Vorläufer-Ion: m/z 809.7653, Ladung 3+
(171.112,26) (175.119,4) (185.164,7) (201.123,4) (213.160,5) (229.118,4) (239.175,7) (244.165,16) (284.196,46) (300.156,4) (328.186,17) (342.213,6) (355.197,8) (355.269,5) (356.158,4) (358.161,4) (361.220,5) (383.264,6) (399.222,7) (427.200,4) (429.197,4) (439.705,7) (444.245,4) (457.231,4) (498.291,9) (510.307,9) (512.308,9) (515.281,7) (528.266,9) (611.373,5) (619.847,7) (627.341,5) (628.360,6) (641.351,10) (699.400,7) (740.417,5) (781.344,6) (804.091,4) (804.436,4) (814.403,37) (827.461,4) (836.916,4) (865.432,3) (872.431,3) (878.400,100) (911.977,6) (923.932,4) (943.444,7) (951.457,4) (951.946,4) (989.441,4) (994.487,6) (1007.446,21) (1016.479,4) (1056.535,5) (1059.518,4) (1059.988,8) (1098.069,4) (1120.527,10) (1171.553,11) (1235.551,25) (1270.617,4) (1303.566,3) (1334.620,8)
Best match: (ac)-ALLRRPTVSSDLENIDTGVNSK
Confidence in the match: 60%
Could also be: none of these 40%
Peak identities: 510.307 b9-NH3++, 619.847 b11++, 804.091 precursor-NH3+++, 911.977 b16++
Another precursor seems to contribute: AVLVDLEPGTM(ox)DSVR, 2+, precursor 809.41. Ions: 171.112 b2, 175.119 y1, 284.196 b3, 361.220 y3, 383.264 b4, 498.291 b5, 611.373 b6, 740.417 b7, 878.400 y8, 1007.446 y9, 1120.527 y10, 1235.551 y11, 1334.620 y12

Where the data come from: Source species: Homo sapiens. Sample conditions: strain: HEK293; material: cell lysate; extract: GFP-Trap affinity pull-down. Digestion of the proteins employed trypsin. Run on Q Exactive HF-X, fragmented with HCD.